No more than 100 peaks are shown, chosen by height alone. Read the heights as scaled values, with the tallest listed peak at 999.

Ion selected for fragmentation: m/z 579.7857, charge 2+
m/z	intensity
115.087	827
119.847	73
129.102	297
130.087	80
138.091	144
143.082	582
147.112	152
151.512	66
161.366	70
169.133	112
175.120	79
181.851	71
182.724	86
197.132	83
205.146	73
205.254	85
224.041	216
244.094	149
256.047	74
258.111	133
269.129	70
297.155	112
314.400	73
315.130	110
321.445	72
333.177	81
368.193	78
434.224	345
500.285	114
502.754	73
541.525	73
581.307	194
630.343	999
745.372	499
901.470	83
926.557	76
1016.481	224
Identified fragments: y1 = 147.112, y3 = 333.177, y4 = 434.224, y6 = 630.343, y7 = 745.372, y9 = 901.470, y10 = 1016.481, b2 = 143.082, b3 = 258.111, b4 = 315.130, y1-H2O = 129.102, y1-NH3 = 130.087, a2 = 115.087, internal-ADG = 244.094
Best hit: AADGVDPVTGEK
Confidence in the match: high
Chemical formula: C48H79N13O20; Precursor error: +0.4 ppm; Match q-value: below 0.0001; Source protein: Toxin YqcG (yqcG, P45942); Residues: 277-288; Precursor neutral mass: 1157.557 Da

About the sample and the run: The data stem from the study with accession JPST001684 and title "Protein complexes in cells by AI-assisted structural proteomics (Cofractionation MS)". Species sampled: Bacillus subtilis subsp. subtilis str. 168. Recorded for this sample: strain: 168. Proteins were proteolysed with trypsin. Data were collected on Q Exactive.